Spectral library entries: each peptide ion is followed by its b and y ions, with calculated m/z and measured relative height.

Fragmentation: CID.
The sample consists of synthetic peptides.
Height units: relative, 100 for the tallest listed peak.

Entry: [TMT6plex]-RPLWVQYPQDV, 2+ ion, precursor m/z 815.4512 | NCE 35
1244.631 : 2 (y10+)
1172.678 : 26 (b7+)
1009.614 : 12 (b6+)
881.556 : 6 (b5+)
782.487 : 7 (b4+)
756.912 : 100 (b10++)
699.398 : 16 (b9++)
635.369 : 5 (b8++)
621.288 : 7 (y5+)
596.408 : 2 (b3+)
586.843 : 8 (b7++)
505.311 : 6 (b6++)
458.225 : 12 (y4+)
441.282 : 2 (b5++)
386.271 : 4 (b1+)

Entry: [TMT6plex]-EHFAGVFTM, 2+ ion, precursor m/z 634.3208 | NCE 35
1017.536 : 24 (b7+)
870.467 : 94 (b6+)
772.370 : 6 (y7+)
771.399 : 10 (b5+)
714.377 : 22 (b4+)
643.340 : 10 (b3+)
625.301 : 49 (y6+)
559.795 : 87 (b8++)
554.264 : 3 (y5+)
509.271 : 92 (b7++)
497.243 : 3 (y4+)
496.272 : 14 (b2+)
435.737 : 100 (b6++)
398.174 : 17 (y3+)
359.213 : 2 (b1+)
357.692 : 8 (b4++)
251.106 : 11 (y2+)

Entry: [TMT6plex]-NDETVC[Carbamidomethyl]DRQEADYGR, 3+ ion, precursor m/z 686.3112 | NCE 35
1063.456 : 6 (b7+)
948.429 : 1 (b6+)
941.907 : 6 (b14++)
913.397 : 3 (b13++)
857.360 : 2 (y14++)
838.369 : 2 (y7+)
831.865 : 100 (b12++)
799.847 : 9 (y13++)
788.399 : 3 (b5+)
774.352 : 2 (b11++)
738.833 : 7 (b10++)
735.326 : 5 (y12++)
710.310 : 1 (y6+)
674.312 : 1 (b9++)
610.282 : 4 (b8++)
588.283 : 4 (b3+)
581.268 : 4 (y5+)
510.231 : 1 (y4+)
497.739 : 9 (y8++)
459.240 : 8 (b2+)
395.204 : 36 (y3+)

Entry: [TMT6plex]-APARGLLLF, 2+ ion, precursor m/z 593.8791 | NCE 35
1021.672 : 5 (b8+)
908.588 : 13 (b7+)
886.551 : 72 (y8+)
795.504 : 3 (b6+)
718.461 : 1 (y6+)
625.398 : 4 (b4+)
562.360 : 1 (y5+)
511.340 : 100 (b8++)
469.297 : 4 (b3+)
454.798 : 47 (b7++)
398.260 : 8 (b2+)
341.714 : 4 (b5++)
313.203 : 10 (b4++)
301.207 : 27 (b1+)
279.170 : 7 (y2+)

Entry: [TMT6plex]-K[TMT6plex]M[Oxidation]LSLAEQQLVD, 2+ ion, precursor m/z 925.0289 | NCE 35
1503.860 : 2 (b9+)
1375.802 : 7 (b8+)
1262.630 : 1 (y11+)
1247.743 : 5 (b7+)
1118.701 : 5 (b6+)
1047.664 : 5 (b5+)
1002.510 : 1 (y9+)
915.478 : 17 (y8+)
858.510 : 100 (b11++)
847.548 : 15 (b3+)
808.976 : 82 (b10++)
752.434 : 57 (b9++)
734.464 : 2 (b2+)
731.357 : 2 (y6+)
688.405 : 20 (b8++)
624.375 : 9 (b7++)
602.314 : 2 (y5+)
587.428 : 3 (b1+)
559.854 : 3 (b6++)
346.197 : 2 (y3+)

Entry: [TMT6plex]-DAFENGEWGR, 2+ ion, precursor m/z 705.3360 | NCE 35
1235.553 : 13 (b9+)
1178.532 : 9 (b8+)
1065.475 : 44 (y9+)
994.438 : 35 (y8+)
992.452 : 100 (b7+)
863.410 : 12 (b6+)
847.369 : 12 (y7+)
806.388 : 19 (b5+)
718.327 : 36 (y6+)
692.345 : 44 (b4+)
604.284 : 13 (y5+)
563.303 : 27 (b3+)
547.262 : 3 (y4+)
418.220 : 76 (y3+)
416.234 : 20 (b2+)
345.197 : 46 (b1+)
232.140 : 2 (y2+)

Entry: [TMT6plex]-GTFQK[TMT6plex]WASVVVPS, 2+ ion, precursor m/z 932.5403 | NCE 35
880.019 : 3 (b12++)
831.493 : 100 (b11++)
781.958 : 47 (b10++)
732.424 : 14 (b9++)
682.890 : 4 (b8++)
639.374 : 2 (b7++)

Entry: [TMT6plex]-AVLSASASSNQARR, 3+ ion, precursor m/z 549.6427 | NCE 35
1316.701 : 2 (b12+)
1134.561 : 1 (y11+)
1117.605 : 5 (b10+)
1003.562 : 1 (b9+)
976.492 : 1 (y9+)
916.530 : 7 (b8+)
889.460 : 2 (y8+)
829.498 : 15 (b7+)
818.423 : 5 (y7+)
758.461 : 33 (b6+)
736.905 : 100 (b13++)
731.391 : 8 (y6+)
673.860 : 41 (y13++)
671.429 : 40 (b5+)
644.359 : 10 (y5+)
624.326 : 32 (y12++)
600.392 : 30 (b4+)
567.784 : 6 (y11++)
530.316 : 12 (y4+)
524.268 : 15 (y10++)
513.360 : 51 (b3+)
488.750 : 5 (y9++)
445.234 : 9 (y8++)
409.715 : 6 (y7++)
402.257 : 4 (y3+)
400.276 : 25 (b2+)
366.199 : 7 (y6++)
331.220 : 2 (y2+)
322.683 : 4 (y5++)
301.207 : 16 (b1+)
265.662 : 2 (y4++)
201.632 : 2 (y3++)
175.119 : 18 (y1+)

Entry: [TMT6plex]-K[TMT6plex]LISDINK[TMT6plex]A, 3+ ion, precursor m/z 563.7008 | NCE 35
1102.667 : 2 (y8+)
1015.655 : 2 (b5+)
989.583 : 3 (y7+)
876.499 : 14 (y6+)
813.596 : 1 (b3+)
789.467 : 4 (y5+)
700.512 : 2 (b2+)
674.440 : 27 (y4+)
621.895 : 8 (b7++)
587.428 : 2 (b1+)
551.837 : 1 (y8++)
508.331 : 100 (b5++)
450.818 : 8 (b4++)
447.313 : 5 (y2+)
407.302 : 26 (b3++)
350.760 : 19 (b2++)
294.218 : 7 (b1++)

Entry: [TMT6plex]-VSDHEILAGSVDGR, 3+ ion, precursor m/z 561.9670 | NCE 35
1023.567 : 2 (b7+)
1016.537 : 2 (y10+)
910.483 : 1 (b6+)
887.495 : 12 (y9+)
797.399 : 4 (b5+)
774.410 : 38 (y8+)
755.391 : 11 (b13++)
726.880 : 23 (b12++)
669.367 : 2 (b11++)
668.357 : 7 (b4+)
661.326 : 56 (y7+)
634.815 : 1 (y12++)
619.833 : 7 (b10++)
590.289 : 65 (y6+)
577.302 : 3 (y11++)
576.317 : 14 (b9++)
547.806 : 100 (b8++)
533.268 : 22 (y5+)
531.298 : 10 (b3+)
512.287 : 76 (b7++)
455.745 : 69 (b6++)
446.236 : 12 (y4+)
444.251 : 2 (y9++)
416.271 : 2 (b2+)
399.203 : 47 (b5++)
387.709 : 1 (y8++)
347.167 : 3 (y3+)
334.682 : 5 (b4++)
232.140 : 13 (y2+)
175.119 : 3 (y1+)

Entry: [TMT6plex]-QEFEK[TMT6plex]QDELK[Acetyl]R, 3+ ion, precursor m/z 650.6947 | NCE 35
1187.695 : 1 (y7+)
888.483 : 57 (b10++)
830.437 : 5 (y6+)
803.430 : 28 (b9++)
796.928 : 18 (y10++)
763.382 : 19 (b4+)
746.888 : 50 (b8++)
732.406 : 19 (y9++)
702.378 : 8 (y5+)
682.367 : 100 (b7++)
658.872 : 3 (y8++)
634.340 : 13 (b3+)
624.853 : 21 (b6++)
594.351 : 43 (y7++)
587.351 : 74 (y4+)
560.824 : 10 (b5++)
487.271 : 19 (b2+)
458.309 : 21 (y3+)
358.229 : 10 (b1+)
345.224 : 3 (y2+)